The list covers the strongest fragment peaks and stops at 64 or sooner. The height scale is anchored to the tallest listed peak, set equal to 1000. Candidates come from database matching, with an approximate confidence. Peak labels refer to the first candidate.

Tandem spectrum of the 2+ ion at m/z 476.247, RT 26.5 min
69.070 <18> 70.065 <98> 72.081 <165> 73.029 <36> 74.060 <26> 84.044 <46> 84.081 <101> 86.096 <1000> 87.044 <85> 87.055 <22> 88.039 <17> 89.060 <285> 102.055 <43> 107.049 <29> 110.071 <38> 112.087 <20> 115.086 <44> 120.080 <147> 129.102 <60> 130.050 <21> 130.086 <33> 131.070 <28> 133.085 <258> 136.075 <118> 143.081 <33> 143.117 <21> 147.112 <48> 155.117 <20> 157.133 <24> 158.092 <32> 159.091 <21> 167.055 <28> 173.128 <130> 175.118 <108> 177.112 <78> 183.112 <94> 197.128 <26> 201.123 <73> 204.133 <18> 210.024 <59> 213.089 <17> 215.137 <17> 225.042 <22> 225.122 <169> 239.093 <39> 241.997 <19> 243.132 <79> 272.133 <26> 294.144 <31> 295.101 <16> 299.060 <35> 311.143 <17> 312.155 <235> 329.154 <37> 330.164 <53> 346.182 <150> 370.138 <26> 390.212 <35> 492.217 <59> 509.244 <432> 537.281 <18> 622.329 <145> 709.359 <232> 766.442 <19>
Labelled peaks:
86.10: immonium L/I
87.06: immonium N
102.06: a1
112.09: immonium R-NH3
130.05: b1
136.08: immonium Y
158.09: y1-NH3
173.13: int. LS-CO
175.12: y1
183.11: int. LS-H2O
201.12: int. LS
215.14: a2
225.12: b2-H2O
243.13: b2
272.13: y2-NH3
312.16: b3-H2O
329.15: y3-NH3
330.16: b3
346.18: y3
492.22: y4-NH3
509.24: y4
622.33: y5
709.36: y6
Likeliest peptide: [+42.0106]-SLSIYGNR
Assignment confidence: 0.99
Elemental formula: C41H66N12O14 | Backbone bonds with an ion: 6 of 7 | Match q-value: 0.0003 | Order taken from the database: G6-N7

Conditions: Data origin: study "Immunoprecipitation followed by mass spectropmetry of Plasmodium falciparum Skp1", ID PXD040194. Sample species: Plasmodium falciparum 3D7. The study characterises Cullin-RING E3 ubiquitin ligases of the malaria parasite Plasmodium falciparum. Proteins were cut into peptides with trypsin. These are HCD spectra acquired on Q Exactive HF.